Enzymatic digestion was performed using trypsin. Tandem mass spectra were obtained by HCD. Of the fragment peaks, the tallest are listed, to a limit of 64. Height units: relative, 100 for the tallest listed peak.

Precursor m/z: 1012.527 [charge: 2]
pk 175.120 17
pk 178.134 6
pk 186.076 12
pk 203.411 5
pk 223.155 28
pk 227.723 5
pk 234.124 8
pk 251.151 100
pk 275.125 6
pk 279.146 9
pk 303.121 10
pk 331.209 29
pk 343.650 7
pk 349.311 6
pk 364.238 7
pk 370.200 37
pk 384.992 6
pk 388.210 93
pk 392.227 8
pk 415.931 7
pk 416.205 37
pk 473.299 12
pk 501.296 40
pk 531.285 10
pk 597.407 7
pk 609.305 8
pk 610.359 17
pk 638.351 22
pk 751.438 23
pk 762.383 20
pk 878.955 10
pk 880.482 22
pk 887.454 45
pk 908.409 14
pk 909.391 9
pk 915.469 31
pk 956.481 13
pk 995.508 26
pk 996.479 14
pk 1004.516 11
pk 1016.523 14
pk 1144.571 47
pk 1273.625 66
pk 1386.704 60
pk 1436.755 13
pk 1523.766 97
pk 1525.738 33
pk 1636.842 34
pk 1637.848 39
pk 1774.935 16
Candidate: LHHLHLEGATPWTAEGVR, probability 0.99
PTMs: none
Formula: C91H138N28O25
Monoisotopic mass: 2023.0388 Da
Matched intensity: 76%
Measured neutral mass: 2023.039 Da
Stretches of unproven order: L1-H2, G8-A9, P11-T13, A14-E15, G16-V17
Peak annotations: y1 at 175.120; y3 at 331.209; y5 at 531.285; y8 at 915.469; y9 at 1016.523; y11 at 1144.571; y12 at 1273.625; y13 at 1386.704; y14 at 1523.766; y14++ at 762.383; y15 at 1636.842; y16++ at 887.454; b2 at 251.151; b3 at 388.210; b4 at 501.296; b5 at 638.351; b6 at 751.438; b7 at 880.482; y16-NH3++ at 878.955; b3-H2O at 370.200; a2 at 223.155; a4 at 473.299; a5 at 610.359; HH internal at 275.125; y15 isotope at 1637.848